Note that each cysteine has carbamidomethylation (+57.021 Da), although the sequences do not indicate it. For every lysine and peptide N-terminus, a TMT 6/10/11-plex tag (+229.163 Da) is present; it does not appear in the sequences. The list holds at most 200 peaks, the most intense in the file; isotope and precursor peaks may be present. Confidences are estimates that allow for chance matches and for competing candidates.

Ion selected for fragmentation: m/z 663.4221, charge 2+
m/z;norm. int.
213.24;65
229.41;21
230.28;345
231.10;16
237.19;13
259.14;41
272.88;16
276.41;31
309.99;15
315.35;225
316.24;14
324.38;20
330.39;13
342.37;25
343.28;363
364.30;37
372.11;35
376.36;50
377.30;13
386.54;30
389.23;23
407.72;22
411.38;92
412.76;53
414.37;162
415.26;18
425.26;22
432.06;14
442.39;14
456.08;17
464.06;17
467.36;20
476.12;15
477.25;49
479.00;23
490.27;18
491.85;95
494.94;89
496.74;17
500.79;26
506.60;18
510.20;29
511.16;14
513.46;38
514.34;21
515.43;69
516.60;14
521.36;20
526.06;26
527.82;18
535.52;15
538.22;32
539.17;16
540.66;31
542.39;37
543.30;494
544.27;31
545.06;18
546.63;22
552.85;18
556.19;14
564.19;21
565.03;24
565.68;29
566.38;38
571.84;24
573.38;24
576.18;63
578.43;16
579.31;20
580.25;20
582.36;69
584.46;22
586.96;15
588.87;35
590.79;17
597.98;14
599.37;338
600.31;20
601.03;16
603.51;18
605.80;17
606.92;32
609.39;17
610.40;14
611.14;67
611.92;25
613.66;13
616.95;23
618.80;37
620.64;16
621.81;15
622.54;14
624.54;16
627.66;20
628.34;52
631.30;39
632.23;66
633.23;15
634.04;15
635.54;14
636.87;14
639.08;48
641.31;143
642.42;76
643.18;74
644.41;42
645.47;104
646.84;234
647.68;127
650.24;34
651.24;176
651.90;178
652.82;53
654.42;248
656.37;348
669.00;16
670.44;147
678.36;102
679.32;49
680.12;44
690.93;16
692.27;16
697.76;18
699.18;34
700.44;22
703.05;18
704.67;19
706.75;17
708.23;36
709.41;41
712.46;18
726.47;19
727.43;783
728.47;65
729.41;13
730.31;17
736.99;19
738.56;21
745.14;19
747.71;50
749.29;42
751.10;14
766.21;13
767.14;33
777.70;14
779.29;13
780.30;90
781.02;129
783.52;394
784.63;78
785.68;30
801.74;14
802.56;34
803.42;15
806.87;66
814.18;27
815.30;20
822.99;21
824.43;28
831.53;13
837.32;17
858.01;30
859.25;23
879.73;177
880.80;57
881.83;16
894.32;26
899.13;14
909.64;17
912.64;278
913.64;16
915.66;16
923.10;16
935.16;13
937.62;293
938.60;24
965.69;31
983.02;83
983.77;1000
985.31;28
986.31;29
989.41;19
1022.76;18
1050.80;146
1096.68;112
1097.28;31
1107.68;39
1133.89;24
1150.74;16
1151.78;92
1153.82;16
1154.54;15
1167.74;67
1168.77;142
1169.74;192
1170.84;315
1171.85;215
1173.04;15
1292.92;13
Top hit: IAELAPLLTR
How sure: confident, 99%
Mods: only the fixed ones; Elemental formula: C58[13C]4H109N14[15N]O16; Bonds covered: 9 of 9; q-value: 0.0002
Assigned peaks: 983.77: y9, 727.43: b5, 543.30: b3, 783.52: y7, 343.28: b1, 656.37: b4, 599.37: y5, 937.62: b7, 912.64: y8, 654.42: parent-18^2, 315.35: a1, 414.37: b2, 670.44: y6, 1050.80: b8, 1151.78: b9, 784.63: y7 isotope, 515.43: a3, 582.36: y5-17, 728.47: b5 isotope, 259.14: y2-17, 709.41: b5-18, 965.69: y9-18, 544.27: b3 isotope, 824.43: b6, 938.60: b7 isotope, 389.23: y3, 600.31: y5 isotope, 415.26: b2 isotope, 913.64: y8 isotope

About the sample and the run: Sample origin: Paratrimastix pyriformis. Experimental condition: material: cells; tmt channels: differential centrifugation subcellular fractions (LOPIT). Digestion was done with trypsin. Which instrument and fragmentation? Orbitrap Fusion and CID. The fragment scans are low resolution (about ±0.5 m/z).